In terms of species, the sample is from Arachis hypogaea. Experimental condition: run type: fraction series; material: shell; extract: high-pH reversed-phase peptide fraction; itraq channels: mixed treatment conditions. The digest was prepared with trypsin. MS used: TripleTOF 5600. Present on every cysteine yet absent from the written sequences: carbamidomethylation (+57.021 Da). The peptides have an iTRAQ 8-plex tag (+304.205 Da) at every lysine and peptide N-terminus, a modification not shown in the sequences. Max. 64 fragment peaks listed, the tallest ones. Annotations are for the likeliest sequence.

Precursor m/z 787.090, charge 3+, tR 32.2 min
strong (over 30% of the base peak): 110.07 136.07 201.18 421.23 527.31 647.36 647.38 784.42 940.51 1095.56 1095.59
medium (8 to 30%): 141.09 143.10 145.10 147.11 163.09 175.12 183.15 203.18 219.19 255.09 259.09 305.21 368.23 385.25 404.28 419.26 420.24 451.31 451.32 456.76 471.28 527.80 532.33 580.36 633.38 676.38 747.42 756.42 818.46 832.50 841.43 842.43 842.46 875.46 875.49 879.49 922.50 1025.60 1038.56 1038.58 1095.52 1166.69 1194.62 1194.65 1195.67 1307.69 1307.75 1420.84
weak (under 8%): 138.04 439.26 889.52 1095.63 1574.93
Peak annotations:
m/z 404.28: b1
m/z 451.32: y1
m/z 580.36: y2
m/z 832.50: b5
m/z 879.49: y5
m/z 889.52: b6
m/z 1307.69: y9
Ranking:
1. VVTIDGYTDVLPSN(deam)EK (prob. 40%)
2. VVTIDGYTDVLPSNEK at M+1 (prob. 5%)
3. none of these (prob. 55%)
Observed mass: 2358.248 Da